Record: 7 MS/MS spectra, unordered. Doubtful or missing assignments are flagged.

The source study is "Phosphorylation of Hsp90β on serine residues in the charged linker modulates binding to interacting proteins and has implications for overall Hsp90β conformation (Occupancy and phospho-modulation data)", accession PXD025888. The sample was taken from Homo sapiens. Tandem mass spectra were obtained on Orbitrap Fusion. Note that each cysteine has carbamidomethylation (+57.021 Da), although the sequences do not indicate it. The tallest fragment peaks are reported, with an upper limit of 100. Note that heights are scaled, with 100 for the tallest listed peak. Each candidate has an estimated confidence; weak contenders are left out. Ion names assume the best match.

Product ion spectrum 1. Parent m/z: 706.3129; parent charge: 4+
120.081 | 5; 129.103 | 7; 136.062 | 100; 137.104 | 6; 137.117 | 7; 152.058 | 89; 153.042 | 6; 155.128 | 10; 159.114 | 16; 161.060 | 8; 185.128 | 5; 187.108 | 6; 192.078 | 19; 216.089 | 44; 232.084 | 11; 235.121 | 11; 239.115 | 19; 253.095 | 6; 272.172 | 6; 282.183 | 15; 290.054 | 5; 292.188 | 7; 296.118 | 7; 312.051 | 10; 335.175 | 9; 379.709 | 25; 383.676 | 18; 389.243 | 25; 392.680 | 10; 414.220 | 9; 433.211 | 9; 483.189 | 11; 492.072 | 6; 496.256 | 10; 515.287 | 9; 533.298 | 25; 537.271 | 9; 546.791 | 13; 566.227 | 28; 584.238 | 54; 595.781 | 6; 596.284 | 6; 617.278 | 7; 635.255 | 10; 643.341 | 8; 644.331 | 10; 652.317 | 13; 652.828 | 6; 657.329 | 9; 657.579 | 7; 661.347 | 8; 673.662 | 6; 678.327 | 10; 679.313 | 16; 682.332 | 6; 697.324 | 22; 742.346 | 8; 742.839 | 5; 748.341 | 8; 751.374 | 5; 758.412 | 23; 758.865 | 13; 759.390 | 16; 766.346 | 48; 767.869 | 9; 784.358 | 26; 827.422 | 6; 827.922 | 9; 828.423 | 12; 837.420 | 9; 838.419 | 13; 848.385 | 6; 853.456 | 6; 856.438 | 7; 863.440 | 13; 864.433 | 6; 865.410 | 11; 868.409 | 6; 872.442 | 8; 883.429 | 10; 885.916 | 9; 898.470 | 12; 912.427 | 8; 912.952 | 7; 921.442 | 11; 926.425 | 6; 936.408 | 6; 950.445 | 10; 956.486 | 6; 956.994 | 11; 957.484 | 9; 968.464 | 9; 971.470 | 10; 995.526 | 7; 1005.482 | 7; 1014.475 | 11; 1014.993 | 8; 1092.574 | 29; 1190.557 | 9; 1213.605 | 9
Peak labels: 137.117 = y1-H2O; 155.128 = y1; 159.114 = int(SV-CO); 187.108 = int(SV); 235.121 = int(PH); 239.115 = b2; 292.188 = y2; 379.709 = y7^2; 383.676 = b7-H2O^2; 389.243 = y3; 392.680 = b7^2; 414.220 = y8-H3PO4^2; 433.211 = b8-H2O^2; 483.189 = b4; 515.287 = y5-H2O; 533.298 = y5; 546.791 = y11-H3PO4^2; 566.227 = b5-H2O; 584.238 = b5; 595.781 = y11^2; 596.284 = y11^2 M+1; 643.341 = y6-H2O; 644.331 = y6-NH3; 679.313 = b6-H2O; 697.324 = b6; 742.346 = y14-H3PO4^2; 742.839 = y14-H3PO4^2 M+1; 758.412 = y7; 766.346 = b7-H2O; 767.869 = b15-H3PO4^2; 784.358 = b7; 827.422 = y8-H3PO4; 865.410 = b8-H2O; 883.429 = b8; 885.916 = y17-H3PO4^2; 898.470 = y9-H3PO4; 921.442 = y18-H3PO4^2; 995.526 = y10-H3PO4; 1014.475 = y20-H3PO4^2; 1014.993 = y20-H3PO4^2 M+1; 1092.574 = y11-H3PO4; 1190.557 = y11
Suggested sequence: HTEDTISVASSLHSS[Phospho]PPAS[Phospho]PQGSPHK[Label:13C(6)15N(2)]
Estimated confidence: leaning
Close rivals: HTEDTISVASSLHS[Phospho]SPPAS[Phospho]PQGSPHK[Label:13C(6)15N(2)] (doubtful); HTEDTISVAS[Phospho]SLHSSPPAS[Phospho]PQGSPHK[Label:13C(6)15N(2)] (doubtful)
These differ only in where the modification sits.
Species: Homo sapiens
Precursor neutral mass: 2821.222 Da

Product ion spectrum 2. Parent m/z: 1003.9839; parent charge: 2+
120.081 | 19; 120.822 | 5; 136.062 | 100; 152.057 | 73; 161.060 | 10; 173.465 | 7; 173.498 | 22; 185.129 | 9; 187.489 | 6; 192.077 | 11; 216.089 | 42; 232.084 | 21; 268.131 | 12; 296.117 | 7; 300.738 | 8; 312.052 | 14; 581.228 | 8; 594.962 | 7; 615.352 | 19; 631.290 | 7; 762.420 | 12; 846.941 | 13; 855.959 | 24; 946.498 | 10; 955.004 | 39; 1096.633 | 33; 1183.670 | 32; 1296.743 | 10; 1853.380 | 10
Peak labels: none made
Suggested sequence: unassigned
Precursor neutral mass: 2005.953 Da

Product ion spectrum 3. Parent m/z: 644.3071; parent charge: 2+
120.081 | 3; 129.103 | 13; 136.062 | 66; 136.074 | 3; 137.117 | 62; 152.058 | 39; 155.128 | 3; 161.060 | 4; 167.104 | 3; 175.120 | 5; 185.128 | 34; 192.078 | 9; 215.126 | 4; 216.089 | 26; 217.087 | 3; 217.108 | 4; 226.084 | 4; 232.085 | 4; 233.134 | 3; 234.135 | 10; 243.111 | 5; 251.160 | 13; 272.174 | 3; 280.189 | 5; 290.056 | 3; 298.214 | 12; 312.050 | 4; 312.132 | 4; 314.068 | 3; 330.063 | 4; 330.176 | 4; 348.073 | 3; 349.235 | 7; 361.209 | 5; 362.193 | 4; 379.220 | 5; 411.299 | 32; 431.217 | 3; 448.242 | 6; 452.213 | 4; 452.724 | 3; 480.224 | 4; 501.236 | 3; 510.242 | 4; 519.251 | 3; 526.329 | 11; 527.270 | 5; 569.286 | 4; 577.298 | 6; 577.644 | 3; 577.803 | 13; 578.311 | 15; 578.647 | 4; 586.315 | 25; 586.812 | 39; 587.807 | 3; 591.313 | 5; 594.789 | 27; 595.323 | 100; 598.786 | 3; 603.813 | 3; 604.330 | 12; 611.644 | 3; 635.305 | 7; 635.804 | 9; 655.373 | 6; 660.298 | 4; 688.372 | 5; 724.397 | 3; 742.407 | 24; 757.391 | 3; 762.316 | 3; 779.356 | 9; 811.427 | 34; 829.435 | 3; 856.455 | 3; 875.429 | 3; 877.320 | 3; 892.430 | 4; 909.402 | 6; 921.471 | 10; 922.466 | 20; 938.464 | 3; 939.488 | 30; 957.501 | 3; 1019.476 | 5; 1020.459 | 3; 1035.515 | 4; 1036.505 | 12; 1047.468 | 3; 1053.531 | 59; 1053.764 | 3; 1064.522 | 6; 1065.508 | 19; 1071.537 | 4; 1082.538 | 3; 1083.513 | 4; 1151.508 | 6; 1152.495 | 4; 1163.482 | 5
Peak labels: 185.128 = y1; 217.087 = int(SE); 234.135 = b2-NH3; 243.111 = int(NQ); 251.160 = b2; 298.214 = y2; 361.209 = b3-H2O; 362.193 = b3-NH3; 379.220 = b3; 411.299 = y3; 448.242 = b4-H3PO4; 510.242 = y8-H2O^2; 526.329 = y4; 527.270 = y9-H3PO4^2; 595.323 = p-H3PO4^2; 635.305 = p-H2O^2; 635.804 = p-NH3^2; 655.373 = y5; 724.397 = y6-H2O; 742.407 = y6; 779.356 = b7-H3PO4; 811.427 = y7-H3PO4; 877.320 = b7; 892.430 = b8-H3PO4; 909.402 = y7; 939.488 = y8-H3PO4; 1020.459 = y8-NH3; 1053.531 = y9-H3PO4; 1151.508 = y9; 1152.495 = y9 M+1
Suggested sequence: K[Label:13C(6)15N(2)]NQS[Phospho]SEDILR[Label:13C(6)15N(4)]
Estimated confidence: fairly confident
Species: Homo sapiens
Precursor neutral mass: 1286.600 Da

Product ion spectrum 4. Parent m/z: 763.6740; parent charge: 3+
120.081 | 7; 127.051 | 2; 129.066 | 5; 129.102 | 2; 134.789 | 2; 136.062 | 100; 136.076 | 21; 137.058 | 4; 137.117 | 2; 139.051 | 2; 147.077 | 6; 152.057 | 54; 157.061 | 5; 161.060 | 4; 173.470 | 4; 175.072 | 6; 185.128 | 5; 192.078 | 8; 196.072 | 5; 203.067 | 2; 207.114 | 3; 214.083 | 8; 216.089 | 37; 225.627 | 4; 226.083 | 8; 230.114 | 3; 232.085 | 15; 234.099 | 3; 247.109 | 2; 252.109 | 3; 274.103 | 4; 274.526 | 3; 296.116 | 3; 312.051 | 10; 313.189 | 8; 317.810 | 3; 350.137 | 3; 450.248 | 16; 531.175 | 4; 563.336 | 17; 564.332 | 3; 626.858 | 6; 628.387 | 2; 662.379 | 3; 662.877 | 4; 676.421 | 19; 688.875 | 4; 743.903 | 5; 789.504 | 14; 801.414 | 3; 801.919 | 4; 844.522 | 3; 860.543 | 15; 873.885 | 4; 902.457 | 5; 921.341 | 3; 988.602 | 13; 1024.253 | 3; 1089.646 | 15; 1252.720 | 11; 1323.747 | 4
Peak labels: 136.076 = immonium Y; 147.077 = a2; 157.061 = b2-H2O; 175.072 = b2; 185.128 = y1; 225.627 = y3^2; 313.189 = y2; 350.137 = int(DYA); 450.248 = y3; 563.336 = y4; 564.332 = y4 M+1; 626.858 = y10^2; 662.379 = y11^2; 662.877 = y11^2 M+1; 676.421 = y5; 743.903 = y12^2; 789.504 = y6; 801.414 = y13^2; 801.919 = y13^2 M+1; 860.543 = y7; 902.457 = y15^2; 988.602 = y8; 1089.646 = y9; 1252.720 = y10; 1323.747 = y11
Suggested sequence: SSSS[Phospho]GSDDYAYTQALLLHQR[Label:13C(6)15N(4)]
Estimated confidence: tentative
Close rivals: SSS[Phospho]SGSDDYAYTQALLLHQR[Label:13C(6)15N(4)] (tentative); SS[Phospho]SSGSDDYAYTQALLLHQR[Label:13C(6)15N(4)] (doubtful)
These differ only in where the modification sits.
Species: Homo sapiens
Precursor neutral mass: 2288.000 Da

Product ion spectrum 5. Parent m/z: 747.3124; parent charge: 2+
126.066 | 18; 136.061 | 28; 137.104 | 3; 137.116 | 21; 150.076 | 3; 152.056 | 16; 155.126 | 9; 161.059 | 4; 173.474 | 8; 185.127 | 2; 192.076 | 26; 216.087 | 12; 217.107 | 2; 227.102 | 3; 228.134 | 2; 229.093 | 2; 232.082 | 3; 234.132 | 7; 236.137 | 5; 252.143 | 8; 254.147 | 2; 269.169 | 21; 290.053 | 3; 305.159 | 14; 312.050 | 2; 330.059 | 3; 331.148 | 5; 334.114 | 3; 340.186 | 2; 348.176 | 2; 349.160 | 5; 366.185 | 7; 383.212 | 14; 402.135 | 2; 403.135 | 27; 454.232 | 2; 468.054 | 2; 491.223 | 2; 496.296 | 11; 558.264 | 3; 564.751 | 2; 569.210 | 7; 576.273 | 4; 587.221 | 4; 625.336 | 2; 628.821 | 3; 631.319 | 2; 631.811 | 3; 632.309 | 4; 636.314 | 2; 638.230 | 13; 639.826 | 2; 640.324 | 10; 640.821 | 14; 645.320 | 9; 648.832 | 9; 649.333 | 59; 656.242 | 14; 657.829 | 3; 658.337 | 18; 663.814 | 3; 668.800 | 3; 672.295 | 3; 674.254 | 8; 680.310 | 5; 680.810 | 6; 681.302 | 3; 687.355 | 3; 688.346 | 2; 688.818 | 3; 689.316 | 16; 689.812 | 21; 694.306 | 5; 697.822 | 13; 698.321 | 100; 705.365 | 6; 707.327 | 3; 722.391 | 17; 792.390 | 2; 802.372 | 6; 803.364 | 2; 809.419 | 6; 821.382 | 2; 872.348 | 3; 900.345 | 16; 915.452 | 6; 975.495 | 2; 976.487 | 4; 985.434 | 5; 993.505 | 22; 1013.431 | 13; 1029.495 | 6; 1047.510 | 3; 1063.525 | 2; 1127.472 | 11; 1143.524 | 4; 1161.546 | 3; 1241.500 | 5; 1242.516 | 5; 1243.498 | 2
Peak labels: 137.116 = y1-H2O; 155.126 = y1; 236.137 = b2-H3PO4; 252.143 = y2-NH3; 269.169 = y2; 334.114 = b2; 340.186 = int(PEL); 366.185 = y3-NH3; 383.212 = y3; 403.135 = b3-H3PO4; 454.232 = int(PELN); 496.296 = y4; 587.221 = b5-H3PO4; 625.336 = y5; 663.814 = y11^2; 674.254 = b6-H3PO4; 698.321 = p-H3PO4^2; 705.365 = y6-NH3; 722.391 = y6; 792.390 = y7-NH3; 809.419 = y7; 900.345 = b8-H3PO4; 975.495 = y9-H2O; 976.487 = y9-NH3; 993.505 = y9; 1013.431 = b9-H3PO4; 1127.472 = b10-H3PO4
Suggested sequence: S[Phospho]R[Label:13C(6)15N(4)]S[Phospho]PSSPELNNK[Label:13C(6)15N(2)]
Estimated confidence: confident
Species: Homo sapiens
Precursor neutral mass: 1492.610 Da

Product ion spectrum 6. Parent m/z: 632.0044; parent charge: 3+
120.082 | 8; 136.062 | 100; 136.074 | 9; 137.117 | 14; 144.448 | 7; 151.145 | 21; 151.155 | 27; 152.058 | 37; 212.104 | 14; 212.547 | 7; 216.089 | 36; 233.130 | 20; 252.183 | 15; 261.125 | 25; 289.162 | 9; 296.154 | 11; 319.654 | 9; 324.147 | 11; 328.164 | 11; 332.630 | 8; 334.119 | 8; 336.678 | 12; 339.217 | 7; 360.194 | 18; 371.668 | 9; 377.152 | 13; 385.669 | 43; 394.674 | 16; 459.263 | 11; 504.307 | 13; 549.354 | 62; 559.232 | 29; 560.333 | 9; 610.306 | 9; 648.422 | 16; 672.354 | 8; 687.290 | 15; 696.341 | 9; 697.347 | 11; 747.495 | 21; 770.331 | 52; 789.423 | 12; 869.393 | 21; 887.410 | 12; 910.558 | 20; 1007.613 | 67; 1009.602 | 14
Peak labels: 137.117 = y1-H2O; 216.089 = b3^2; 233.130 = int(PY-CO); 252.183 = y2; 261.125 = int(PY); 334.119 = b2; 339.217 = y3; 360.194 = int(VPY); 385.669 = b6-H2O^2; 394.674 = b6^2; 459.263 = int(VPYV); 504.307 = y9^2; 549.354 = y5; 559.232 = b4; 648.422 = y6; 687.290 = b5; 747.495 = y7; 770.331 = b6-H2O; 869.393 = b7-H2O; 887.410 = b7; 910.558 = y8; 1007.613 = y9
Suggested sequence: R[Label:13C(6)15N(4)]S[Phospho]PQQTVPYVVPLSPK[Label:13C(6)15N(2)]
Estimated confidence: confident
Species: Homo sapiens
Precursor neutral mass: 1892.991 Da

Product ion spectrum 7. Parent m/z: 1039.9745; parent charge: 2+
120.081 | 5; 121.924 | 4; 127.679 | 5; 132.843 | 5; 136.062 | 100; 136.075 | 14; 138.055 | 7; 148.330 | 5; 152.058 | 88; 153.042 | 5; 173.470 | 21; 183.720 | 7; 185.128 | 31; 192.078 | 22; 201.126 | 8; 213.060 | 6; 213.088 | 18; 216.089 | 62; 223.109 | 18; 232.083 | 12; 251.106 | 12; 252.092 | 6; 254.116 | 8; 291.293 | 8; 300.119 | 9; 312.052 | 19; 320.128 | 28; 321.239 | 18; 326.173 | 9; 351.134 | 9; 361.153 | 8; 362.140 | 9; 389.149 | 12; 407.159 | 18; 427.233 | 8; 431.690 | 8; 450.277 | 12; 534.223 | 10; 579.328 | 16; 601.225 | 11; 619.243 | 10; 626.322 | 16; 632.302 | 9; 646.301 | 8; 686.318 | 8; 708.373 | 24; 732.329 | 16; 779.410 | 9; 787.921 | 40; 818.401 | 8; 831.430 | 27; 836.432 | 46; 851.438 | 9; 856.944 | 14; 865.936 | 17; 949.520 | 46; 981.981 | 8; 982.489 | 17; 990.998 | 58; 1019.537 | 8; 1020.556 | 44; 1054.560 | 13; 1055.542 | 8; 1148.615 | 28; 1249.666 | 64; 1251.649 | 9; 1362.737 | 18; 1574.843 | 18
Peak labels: 136.075 = immonium Y; 185.128 = y1; 213.088 = int(PD); 223.109 = a2; 251.106 = b2; 300.119 = int(SPD); 320.128 = b3-H3PO4; 321.239 = y2; 326.173 = int(PDI); 407.159 = b4-H3PO4; 579.328 = y4; 619.243 = b6-H3PO4; 626.322 = int(PDITQA); 708.373 = y5; 732.329 = b7-H3PO4; 779.410 = y13-NH3^2; 787.921 = y13^2; 831.430 = y14^2; 836.432 = y6; 949.520 = y7; 990.998 = p-H3PO4^2; 1020.556 = y8; 1148.615 = y9; 1249.666 = y10; 1362.737 = y11; 1574.843 = y13
Suggested sequence: SYS[Phospho]SPDITQAIQEEEK[Label:13C(6)15N(2)]R[Label:13C(6)15N(4)]
Estimated confidence: leaning
Close rivals: SYSS[Phospho]PDITQAIQEEEK[Label:13C(6)15N(2)]R[Label:13C(6)15N(4)] (doubtful)
These differ only in where the modification sits.
Species: Homo sapiens
Precursor neutral mass: 2077.934 Da